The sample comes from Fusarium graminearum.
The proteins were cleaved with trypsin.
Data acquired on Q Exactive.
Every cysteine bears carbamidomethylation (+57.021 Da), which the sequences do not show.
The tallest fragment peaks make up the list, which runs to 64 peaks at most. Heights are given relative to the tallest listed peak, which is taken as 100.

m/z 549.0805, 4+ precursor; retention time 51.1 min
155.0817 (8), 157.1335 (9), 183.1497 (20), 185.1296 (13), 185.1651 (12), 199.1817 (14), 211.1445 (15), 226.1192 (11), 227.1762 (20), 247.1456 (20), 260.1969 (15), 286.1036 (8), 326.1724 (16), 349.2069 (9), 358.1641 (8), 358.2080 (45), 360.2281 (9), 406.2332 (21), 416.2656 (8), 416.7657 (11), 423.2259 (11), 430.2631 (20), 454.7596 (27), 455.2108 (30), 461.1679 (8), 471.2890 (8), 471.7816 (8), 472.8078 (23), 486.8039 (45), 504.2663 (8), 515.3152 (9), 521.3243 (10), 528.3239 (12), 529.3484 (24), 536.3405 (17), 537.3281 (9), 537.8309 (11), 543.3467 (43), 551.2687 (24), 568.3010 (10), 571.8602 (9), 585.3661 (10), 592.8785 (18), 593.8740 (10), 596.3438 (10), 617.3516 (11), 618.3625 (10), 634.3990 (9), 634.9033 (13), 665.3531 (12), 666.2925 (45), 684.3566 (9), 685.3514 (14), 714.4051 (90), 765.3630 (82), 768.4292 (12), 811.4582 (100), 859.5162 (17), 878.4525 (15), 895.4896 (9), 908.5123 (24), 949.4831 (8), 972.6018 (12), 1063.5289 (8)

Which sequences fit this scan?
IAAHKPQILLVTPPPLDEIK
Probability: 0.99

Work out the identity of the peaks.
* 157.13 = a_2
* 183.15 = internal PL-CO
* 185.13 = b_2
* 199.18 = internal IL-CO
* 211.14 = internal PL
* 226.12 = internal PQ
* 227.18 = internal IL
* 260.20 = y_2
* 326.17 = internal PLD
* 358.16 = internal LDE
* 406.23 = y_7 2+
* 423.23 = internal PPLD
* 430.26 = b_8 2+
* 454.76 = y_8 2+
* 486.80 = b_9 2+
* 504.27 = y_4
* 521.32 = b_5
* 543.35 = b_10 2+
* 568.30 = internal PLDEI
* 592.88 = b_11 2+
* 617.35 = y_5
* 634.40 = b_12-H2O 2+
* 634.90 = b_12-H2O 2+ iso1
* 665.35 = internal PPLDEI
* 714.41 = y_6
* 811.46 = y_7
* 859.52 = b_8
* 908.51 = y_8
* 972.60 = b_9